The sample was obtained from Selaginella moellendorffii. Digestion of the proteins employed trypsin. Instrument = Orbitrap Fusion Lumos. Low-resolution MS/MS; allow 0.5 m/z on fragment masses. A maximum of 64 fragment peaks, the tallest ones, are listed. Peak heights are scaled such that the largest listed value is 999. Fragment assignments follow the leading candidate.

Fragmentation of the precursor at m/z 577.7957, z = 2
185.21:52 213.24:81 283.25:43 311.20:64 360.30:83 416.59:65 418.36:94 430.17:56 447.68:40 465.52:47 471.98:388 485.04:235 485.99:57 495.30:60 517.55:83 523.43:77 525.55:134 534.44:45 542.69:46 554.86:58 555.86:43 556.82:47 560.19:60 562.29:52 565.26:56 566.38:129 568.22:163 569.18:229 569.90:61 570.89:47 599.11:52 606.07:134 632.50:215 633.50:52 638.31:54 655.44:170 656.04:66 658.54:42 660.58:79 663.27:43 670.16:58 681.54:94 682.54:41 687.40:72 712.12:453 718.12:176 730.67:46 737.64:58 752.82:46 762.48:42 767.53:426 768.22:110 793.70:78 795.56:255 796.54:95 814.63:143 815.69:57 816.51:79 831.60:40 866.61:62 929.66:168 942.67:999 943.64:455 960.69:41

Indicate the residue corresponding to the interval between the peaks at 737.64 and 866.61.
The spacing of 128.97 matches glutamate (E), whose residue mass is 129.04.

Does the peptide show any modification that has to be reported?
No reportable modification.

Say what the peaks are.
a2 185.21
b2 213.24
b3 360.30
y3 418.36
y7^2+ 471.98
y4 517.55
b4 523.43
precursor-18^2+ 569.18
y5 632.50
y5 13C 633.50
b6 737.64
y6 795.56
y6 13C 796.54
b7 866.61
y7 942.67
y7 13C 943.64

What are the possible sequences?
{"LVFYDVENR": 0.99}

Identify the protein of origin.
Peptidase A1 domain-containing protein (SELMODRAFT_416663, D8S006), residues 418 to 426; the same sequence is also encoded elsewhere (other genes: 1).